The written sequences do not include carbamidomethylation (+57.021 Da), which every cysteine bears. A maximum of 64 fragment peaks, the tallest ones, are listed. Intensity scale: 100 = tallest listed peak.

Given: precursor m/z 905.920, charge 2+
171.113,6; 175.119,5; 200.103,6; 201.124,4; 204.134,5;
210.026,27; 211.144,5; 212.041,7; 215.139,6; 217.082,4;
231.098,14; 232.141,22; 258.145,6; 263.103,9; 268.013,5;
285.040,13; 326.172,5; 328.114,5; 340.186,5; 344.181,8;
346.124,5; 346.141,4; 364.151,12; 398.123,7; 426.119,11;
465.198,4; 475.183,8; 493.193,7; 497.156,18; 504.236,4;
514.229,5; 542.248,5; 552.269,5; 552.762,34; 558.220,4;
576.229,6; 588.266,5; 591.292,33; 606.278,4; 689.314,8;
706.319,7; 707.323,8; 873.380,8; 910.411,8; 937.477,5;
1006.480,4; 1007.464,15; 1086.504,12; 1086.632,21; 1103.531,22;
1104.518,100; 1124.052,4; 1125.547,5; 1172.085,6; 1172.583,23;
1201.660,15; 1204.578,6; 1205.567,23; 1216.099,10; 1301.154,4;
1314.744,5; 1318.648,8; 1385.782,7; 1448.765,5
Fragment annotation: 175.119 -> y1, 215.139 -> internal LT, 217.082 -> internal DT, 231.098 -> internal TE, 232.141 -> y2, 263.103 -> b2, 326.172 -> internal TEL-H2O, 328.114 -> internal DTE-H2O, 344.181 -> internal TEL, 346.124 -> internal DTE, 346.141 -> b3-H2O, 364.151 -> b3, 465.198 -> a4, 475.183 -> b4-H2O, 493.193 -> b4, 504.236 -> y9^2, 514.229 -> internal PPGFN(+0.98), 552.762 -> y10^2, 588.266 -> b5-H2O, 591.292 -> y5, 606.278 -> b5, 689.314 -> b6-H2O, 706.319 -> y6, 707.323 -> b6, 910.411 -> y8, 1007.464 -> y9, 1086.504 -> y10-H2O, 1104.518 -> y10, 1205.567 -> y11, 1318.648 -> y12
Plausible peptides:
* FDTELTPPGFN(+0.98)LMDGR - 99%
Elemental formula: C80H119N19O27S | Calculated mass: 1809.8244 Da | Matched intensity: 57% | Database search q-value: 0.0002 | Species: Synechocystis sp. | Stretches of unproven order: F1-D2, G9-F10, L12-D14

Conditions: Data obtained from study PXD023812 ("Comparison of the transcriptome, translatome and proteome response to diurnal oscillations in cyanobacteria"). The analysed material came from Synechocystis sp. PCC 6803 substr. GT-I. Experimental condition: strain: PCC 6803 substrain GT-I; material: cells; medium: BG-11; setting: turbidostat photobioreactor, artificial day-night light regime, 7% CO2. The digesting enzyme was trypsin. Spectra were acquired by HCD fragmentation; the instrument was Q Exactive HF.